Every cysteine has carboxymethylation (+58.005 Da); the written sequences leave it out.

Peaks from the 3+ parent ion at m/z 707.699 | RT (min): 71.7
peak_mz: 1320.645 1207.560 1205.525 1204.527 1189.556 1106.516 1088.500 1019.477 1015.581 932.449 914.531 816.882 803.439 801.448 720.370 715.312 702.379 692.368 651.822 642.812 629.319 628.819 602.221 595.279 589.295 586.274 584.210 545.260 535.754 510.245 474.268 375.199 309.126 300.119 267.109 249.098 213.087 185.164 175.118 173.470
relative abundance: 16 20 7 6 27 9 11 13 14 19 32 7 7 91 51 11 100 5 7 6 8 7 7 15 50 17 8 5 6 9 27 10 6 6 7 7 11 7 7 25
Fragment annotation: 175.118 y1 +R; 375.199 y3 +AE; 474.268 y4 +V; 589.295 y5 +D; 702.379 y6 +I; 801.448 y7 +V; 914.531 y8 +L; 1015.581 y9 +T; 720.370 b6; 932.449 b8 +PD; 1019.477 b9 +S; 510.245 b9++; 1106.516 b10 +S; 1207.560 b11 +T; 1320.645 b12 +L; 1088.500 b10-H2O; 1189.556 b11-H2O; 595.279 b11-H2O++; 651.822 b12-H2O++; 213.087 int PD; 300.119 int PDS
Match: IRAESYPDSSTLVIDVAER
Reliability: 99%
Modifications: none
Theoretical neutral mass: 2120.0750 Da
Intensity explained: 77%
Observed mass: 2120.075 Da

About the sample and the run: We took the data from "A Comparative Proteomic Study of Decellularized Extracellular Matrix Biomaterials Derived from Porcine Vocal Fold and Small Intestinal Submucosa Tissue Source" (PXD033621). Sample organism: Sus scrofa. Recorded for this sample: material: vocal fold; treatment: native (not decellularized). Enzyme: trypsin. The instrument used was Orbitrap Fusion.